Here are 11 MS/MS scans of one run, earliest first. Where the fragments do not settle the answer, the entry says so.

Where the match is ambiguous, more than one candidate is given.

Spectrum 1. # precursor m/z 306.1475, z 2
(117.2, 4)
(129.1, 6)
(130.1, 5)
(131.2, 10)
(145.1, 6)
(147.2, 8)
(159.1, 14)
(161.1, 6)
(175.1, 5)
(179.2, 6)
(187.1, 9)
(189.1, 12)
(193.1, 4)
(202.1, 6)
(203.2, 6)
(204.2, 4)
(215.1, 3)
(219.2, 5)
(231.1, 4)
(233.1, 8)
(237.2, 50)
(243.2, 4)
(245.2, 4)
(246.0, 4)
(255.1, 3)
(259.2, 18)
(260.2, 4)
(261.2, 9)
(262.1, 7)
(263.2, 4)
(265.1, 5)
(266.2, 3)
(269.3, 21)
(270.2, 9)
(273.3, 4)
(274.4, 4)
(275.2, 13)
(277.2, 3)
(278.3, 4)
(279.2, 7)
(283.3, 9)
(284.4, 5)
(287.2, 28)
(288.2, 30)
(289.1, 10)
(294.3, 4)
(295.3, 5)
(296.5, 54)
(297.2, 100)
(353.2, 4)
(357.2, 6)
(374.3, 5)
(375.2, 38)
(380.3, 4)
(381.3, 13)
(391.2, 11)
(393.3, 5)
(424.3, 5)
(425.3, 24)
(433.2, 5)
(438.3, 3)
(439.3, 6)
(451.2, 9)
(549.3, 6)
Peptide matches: no confident match
Observed mass: 610.280 Da

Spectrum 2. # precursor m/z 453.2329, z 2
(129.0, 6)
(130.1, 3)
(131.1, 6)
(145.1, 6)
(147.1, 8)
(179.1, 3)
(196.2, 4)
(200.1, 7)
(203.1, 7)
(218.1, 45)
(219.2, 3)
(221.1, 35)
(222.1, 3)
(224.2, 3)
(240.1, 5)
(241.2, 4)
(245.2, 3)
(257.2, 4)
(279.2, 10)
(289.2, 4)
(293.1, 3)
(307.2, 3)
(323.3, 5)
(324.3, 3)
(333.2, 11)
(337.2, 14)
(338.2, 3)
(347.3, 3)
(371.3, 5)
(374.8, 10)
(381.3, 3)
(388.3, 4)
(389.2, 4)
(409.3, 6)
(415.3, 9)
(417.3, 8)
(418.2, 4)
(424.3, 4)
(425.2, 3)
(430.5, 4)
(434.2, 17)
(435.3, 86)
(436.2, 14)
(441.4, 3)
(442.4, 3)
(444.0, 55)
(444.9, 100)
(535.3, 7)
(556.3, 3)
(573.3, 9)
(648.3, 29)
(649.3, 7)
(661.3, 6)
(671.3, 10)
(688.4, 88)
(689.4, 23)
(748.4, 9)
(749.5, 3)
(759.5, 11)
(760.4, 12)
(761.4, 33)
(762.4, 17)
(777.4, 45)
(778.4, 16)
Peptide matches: no peptide assigned
Observed mass: 904.451 Da

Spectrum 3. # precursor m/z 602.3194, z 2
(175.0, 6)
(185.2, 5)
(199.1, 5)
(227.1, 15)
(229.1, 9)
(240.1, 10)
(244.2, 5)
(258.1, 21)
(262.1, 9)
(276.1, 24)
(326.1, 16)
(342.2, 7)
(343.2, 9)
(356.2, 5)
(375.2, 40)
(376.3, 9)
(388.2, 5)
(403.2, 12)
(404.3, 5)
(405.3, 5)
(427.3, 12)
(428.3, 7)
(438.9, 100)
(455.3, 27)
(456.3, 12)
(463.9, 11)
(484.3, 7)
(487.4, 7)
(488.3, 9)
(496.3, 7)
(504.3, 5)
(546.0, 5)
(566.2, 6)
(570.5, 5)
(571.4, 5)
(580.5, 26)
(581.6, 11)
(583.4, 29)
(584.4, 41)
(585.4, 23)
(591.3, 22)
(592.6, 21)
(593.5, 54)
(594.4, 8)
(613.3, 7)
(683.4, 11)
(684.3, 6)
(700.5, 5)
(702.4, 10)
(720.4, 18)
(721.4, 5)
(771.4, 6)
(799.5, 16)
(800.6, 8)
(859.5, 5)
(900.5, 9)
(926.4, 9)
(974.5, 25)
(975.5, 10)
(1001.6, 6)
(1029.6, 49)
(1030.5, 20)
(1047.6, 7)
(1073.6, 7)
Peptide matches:
1) IVDRESVTER (high)
Monoisotopic mass: 1202.6255 Da
Bonds covered: 9 of 9
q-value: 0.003
Observed mass: 1202.624 Da
Matched peaks: 175.0: y1, 185.2: a2, 388.2: y3-NH3, 405.3: y3, 438.9: y7^2, 484.3: b4, 496.3: y8^2, 504.3: y4, 546.0: y9^2, 591.3: y5, 593.5: p-H2O^2, 613.3: b5, 683.4: b6-NH3, 684.3: b6-NH3 13C, 700.5: b6, 702.4: y6-H2O, 720.4: y6, 721.4: y6 13C, 771.4: a7, 799.5: b7, 800.6: b7 13C, 859.5: y7-NH3, 900.5: b8, 974.5: y8-NH3, 975.5: y8-NH3 13C, 1001.6: a9, 1029.6: b9, 1030.5: b9 13C, 1073.6: y9-NH3

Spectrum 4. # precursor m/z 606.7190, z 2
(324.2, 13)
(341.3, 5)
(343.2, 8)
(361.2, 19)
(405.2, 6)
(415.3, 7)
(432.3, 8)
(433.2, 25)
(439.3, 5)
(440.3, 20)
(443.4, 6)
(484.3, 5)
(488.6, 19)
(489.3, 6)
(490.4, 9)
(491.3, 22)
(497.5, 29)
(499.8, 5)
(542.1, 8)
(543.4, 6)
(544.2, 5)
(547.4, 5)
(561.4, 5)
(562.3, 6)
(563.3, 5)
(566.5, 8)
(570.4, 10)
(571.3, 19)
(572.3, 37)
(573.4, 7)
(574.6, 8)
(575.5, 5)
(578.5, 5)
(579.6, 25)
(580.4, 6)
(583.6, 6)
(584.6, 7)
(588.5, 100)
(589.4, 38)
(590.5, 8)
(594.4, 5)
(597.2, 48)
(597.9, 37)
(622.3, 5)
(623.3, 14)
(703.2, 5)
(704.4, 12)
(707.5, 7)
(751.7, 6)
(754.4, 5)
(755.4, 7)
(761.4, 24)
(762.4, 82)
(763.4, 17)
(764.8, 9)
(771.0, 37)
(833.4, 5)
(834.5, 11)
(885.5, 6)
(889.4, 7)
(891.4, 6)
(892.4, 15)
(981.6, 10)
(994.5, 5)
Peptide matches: unassigned
Observed mass: 1211.423 Da

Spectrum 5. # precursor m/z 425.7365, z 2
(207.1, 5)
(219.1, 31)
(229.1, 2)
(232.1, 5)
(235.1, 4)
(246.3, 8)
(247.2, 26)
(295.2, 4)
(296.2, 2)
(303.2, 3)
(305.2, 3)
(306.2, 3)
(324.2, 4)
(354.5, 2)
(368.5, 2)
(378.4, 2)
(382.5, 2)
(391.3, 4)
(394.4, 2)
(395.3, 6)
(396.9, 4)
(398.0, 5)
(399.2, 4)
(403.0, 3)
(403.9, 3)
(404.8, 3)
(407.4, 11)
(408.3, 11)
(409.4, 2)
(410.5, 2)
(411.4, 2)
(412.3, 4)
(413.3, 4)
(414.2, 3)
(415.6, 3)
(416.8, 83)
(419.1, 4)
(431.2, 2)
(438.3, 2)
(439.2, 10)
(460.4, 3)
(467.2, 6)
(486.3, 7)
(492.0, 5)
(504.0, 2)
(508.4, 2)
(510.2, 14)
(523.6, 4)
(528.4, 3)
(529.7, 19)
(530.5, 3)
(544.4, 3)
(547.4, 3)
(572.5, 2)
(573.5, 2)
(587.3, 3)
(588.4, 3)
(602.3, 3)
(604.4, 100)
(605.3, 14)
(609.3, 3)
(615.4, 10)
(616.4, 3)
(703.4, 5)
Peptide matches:
1) FVGSVDVK (medium)
Observed mass: 849.458 Da
Matched peaks: 219.1: a2, 246.3: y2, 247.2: b2, 391.3: b4, 416.8: p-H2O^2, 547.4: y5, 604.4: y6, 605.3: b6, 703.4: y7

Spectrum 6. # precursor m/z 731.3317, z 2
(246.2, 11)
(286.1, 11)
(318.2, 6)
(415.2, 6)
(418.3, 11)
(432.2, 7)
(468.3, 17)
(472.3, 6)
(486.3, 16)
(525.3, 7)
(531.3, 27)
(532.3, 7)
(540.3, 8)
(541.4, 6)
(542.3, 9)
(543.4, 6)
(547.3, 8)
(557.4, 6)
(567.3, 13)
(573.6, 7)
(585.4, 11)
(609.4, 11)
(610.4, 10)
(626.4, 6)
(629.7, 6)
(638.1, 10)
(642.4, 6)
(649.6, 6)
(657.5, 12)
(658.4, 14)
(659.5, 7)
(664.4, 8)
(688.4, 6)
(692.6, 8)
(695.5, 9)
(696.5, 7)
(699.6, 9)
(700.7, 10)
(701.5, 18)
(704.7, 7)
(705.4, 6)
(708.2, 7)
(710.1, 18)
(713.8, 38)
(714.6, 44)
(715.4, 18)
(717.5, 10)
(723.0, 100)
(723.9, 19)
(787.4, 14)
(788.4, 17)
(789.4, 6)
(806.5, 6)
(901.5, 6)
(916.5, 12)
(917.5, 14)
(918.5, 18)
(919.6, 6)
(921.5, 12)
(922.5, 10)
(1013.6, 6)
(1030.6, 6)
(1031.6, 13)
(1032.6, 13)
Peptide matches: no peptide assigned
Observed mass: 1460.649 Da

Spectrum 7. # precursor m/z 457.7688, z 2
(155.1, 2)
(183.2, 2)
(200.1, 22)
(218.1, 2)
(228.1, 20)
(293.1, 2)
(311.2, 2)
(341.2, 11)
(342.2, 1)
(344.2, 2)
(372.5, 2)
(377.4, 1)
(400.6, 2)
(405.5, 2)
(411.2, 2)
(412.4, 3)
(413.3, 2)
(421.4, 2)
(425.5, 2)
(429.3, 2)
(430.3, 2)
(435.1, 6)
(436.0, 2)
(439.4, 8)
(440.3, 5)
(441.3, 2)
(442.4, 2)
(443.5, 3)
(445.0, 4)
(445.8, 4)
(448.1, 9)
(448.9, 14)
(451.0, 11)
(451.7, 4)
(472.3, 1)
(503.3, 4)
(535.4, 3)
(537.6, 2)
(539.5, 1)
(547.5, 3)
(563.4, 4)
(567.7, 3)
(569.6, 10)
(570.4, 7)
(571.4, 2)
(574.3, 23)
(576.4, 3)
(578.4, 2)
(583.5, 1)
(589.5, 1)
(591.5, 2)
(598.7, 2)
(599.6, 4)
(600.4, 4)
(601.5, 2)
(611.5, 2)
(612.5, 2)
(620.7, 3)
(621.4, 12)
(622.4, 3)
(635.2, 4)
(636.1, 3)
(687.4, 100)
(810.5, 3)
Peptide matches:
1) NIIAENIK (low)
Observed mass: 913.523 Da
Matched peaks: 200.1: a2, 228.1: b2, 341.2: b3, 412.4: b4, 448.9: p-H2O^2, 503.3: y4, 574.3: y5, 687.4: y6

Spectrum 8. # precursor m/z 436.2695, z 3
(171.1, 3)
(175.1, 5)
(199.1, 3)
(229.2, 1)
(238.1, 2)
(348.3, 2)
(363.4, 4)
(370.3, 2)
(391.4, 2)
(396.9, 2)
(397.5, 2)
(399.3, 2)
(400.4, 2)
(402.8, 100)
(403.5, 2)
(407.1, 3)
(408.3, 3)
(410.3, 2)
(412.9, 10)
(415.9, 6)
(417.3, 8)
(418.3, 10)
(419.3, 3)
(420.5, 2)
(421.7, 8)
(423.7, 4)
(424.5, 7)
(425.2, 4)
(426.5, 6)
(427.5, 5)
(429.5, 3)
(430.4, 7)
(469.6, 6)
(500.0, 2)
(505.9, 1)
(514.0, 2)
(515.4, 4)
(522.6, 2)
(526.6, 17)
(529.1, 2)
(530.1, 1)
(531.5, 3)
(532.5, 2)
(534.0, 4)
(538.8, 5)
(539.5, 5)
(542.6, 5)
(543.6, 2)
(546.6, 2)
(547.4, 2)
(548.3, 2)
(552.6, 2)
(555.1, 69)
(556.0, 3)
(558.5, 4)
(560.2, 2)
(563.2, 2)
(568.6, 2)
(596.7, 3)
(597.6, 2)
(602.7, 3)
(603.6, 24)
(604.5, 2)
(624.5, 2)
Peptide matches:
1) TPGNIVAIRPLR (fairly high)
Monoisotopic mass: 1305.7881 Da
Bonds covered: 5 of 11
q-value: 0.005
Observed mass: 1305.787 Da
Matched peaks: 171.1: a2, 175.1: y1, 199.1: b2, 402.8: y11^3, 412.9: y7^2, 526.6: y9^2, 555.1: y10^2, 603.6: y11^2

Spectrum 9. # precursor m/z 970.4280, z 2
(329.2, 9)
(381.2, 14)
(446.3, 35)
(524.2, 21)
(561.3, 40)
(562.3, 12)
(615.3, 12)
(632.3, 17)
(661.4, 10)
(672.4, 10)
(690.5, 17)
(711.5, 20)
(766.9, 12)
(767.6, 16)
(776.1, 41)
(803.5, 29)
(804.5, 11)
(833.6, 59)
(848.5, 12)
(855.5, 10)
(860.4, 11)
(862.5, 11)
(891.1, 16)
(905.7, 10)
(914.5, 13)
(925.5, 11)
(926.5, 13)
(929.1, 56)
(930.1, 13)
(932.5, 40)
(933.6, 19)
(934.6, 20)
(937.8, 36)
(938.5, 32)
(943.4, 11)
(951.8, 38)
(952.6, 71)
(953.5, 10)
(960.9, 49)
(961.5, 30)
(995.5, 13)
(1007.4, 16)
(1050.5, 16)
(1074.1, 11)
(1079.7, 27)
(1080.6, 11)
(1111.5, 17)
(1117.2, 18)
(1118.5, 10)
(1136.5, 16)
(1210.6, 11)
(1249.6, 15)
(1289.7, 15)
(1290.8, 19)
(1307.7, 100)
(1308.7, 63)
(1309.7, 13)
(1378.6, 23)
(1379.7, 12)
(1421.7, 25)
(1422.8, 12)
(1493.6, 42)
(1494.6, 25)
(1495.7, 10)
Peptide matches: unassigned
Observed mass: 1938.841 Da

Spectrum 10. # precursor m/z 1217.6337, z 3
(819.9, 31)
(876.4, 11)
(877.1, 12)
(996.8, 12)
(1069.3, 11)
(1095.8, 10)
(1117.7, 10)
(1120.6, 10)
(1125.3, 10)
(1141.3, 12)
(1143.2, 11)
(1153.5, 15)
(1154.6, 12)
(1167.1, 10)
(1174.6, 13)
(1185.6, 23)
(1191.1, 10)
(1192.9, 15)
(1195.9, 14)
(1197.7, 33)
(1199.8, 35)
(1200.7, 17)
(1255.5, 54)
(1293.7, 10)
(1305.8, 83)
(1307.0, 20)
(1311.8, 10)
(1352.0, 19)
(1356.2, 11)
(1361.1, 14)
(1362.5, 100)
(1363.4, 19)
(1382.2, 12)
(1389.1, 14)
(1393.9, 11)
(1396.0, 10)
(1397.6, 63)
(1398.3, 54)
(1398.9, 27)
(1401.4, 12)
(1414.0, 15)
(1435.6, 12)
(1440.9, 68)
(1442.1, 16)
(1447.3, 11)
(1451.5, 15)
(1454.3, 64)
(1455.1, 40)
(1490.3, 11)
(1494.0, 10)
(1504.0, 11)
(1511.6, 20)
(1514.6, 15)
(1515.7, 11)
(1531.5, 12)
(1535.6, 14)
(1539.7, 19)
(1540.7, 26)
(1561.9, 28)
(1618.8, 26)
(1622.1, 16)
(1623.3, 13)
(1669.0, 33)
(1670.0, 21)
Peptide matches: no confident match
Observed mass: 3649.879 Da

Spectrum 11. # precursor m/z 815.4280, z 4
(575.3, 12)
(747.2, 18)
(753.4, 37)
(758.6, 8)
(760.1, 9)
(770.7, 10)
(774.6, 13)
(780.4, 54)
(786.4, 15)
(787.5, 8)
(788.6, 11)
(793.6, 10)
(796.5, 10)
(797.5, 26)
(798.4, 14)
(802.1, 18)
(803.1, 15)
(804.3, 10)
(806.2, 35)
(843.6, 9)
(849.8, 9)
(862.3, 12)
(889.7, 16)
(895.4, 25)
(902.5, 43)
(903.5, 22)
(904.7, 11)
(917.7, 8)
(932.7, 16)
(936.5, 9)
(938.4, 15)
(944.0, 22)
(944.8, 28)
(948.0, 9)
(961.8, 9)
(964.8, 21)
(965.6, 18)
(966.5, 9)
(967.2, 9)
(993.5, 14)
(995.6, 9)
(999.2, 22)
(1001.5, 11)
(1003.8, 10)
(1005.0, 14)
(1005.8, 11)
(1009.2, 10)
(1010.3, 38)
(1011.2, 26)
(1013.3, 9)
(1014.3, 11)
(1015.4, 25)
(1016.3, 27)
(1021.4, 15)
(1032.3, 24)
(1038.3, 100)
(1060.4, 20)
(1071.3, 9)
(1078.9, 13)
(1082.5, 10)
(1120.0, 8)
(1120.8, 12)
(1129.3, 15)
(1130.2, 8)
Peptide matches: unidentified
Observed mass: 3257.683 Da

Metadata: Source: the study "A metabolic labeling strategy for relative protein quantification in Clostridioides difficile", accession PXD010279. Source species: Clostridioides difficile 630. Conditions of this sample: strain: 630Δerm; material: cells; extract: cytosolic protein fraction; medium: brain heart infusion (BHI) complex medium; time: late exponential phase; internal standard: 15N-labelled cells grown on 15N-CDCM. Cleaved with trypsin. MS/MS on LTQ Orbitrap Velos, fragmentation by CID. Fragments were measured at unit resolution, so match them within 0.5 m/z.